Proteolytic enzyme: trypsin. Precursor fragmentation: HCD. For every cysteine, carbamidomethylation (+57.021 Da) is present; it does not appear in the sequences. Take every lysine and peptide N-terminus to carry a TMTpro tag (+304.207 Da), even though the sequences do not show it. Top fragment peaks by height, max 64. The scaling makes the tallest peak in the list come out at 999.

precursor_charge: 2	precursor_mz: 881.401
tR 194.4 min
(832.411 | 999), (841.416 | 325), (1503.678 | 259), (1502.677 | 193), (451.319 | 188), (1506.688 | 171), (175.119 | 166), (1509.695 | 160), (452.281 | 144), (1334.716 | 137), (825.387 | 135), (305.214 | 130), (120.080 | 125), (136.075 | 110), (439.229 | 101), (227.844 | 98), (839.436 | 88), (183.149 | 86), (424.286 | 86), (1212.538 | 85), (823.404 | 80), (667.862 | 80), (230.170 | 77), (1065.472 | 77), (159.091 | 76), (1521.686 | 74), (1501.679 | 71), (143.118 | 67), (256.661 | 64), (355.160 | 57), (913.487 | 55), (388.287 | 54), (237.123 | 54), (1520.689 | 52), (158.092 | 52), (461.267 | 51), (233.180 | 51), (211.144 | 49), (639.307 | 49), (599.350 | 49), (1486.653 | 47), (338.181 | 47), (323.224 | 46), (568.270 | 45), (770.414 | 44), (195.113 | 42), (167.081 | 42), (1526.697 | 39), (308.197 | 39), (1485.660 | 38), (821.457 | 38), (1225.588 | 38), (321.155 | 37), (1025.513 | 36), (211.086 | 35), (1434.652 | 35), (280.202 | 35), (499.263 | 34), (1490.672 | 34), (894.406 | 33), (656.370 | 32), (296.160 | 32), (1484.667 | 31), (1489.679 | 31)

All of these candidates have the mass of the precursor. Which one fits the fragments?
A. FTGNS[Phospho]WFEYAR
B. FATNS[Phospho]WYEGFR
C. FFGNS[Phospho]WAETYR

Option C.

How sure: 0.99
Ion assignments: precursor-98^2 = 832.41; y1 = 175.12; b1 = 452.28; y6 = 825.39; cleaved tag = 305.21; Imm-F = 120.08; Imm-Y = 136.08; y3 = 439.23; b5-98 = 839.44; a1 = 424.29; y10-98 = 1212.54; y9-98 = 1065.47; Imm-W = 159.09; y1-17 = 158.09; y5 = 639.31; b2 = 599.35; y2 = 338.18; y4 = 568.27; b4 = 770.41; b8-98 = 1225.59; y2-17 = 321.16; b6-98 = 1025.51; y7-98 = 894.41; b3 = 656.37